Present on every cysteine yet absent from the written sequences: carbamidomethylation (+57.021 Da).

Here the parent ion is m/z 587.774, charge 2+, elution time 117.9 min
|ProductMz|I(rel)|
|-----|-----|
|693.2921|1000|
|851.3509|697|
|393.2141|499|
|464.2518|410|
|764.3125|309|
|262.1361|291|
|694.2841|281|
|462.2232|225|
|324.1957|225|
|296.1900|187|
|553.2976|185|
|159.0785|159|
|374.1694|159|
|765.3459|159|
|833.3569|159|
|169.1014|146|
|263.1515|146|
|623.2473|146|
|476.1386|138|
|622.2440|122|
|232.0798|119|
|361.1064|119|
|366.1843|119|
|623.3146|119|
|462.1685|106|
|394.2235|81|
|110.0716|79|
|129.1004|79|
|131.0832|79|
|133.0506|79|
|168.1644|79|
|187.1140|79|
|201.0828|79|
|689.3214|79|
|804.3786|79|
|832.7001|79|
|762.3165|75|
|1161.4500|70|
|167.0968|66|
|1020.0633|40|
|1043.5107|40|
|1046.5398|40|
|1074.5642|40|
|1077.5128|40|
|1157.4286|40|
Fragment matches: 262.1361 [y2], 462.2232 [y4], 622.2440 [y5], 693.2921 [y6], 764.3125 [y7], 851.3509 [y8], 324.1957 [b3], 553.2976 [b6], 129.1004 [y1-H2O], 833.3569 [y8-H2O], 393.2141 [b4-H2O], 464.2518 [b5-H2O]
Best hit: [Gln->pyro-Glu]-QLVSAACAEDK
Probability correct: 99%
Modified residues: cyclisation to pyroglutamate on the N-terminus
Formula: C48H79N13O19S
Calculated monoisotopic mass: 1173.5336 Da
Explained intensity: 56%
Backbone bonds with an ion: 6 of 10
Order not fixed by the main ion series: Q1-V3, A8-E9, D10-K11

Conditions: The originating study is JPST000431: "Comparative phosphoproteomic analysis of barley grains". Recorded for this sample: organism: Hordeum vulgare; material: seed embryo; extract: phosphopeptide enrichment (HAMMOC). Proteins were subjected to digestion with trypsin. MS instrument: TripleTOF 5600.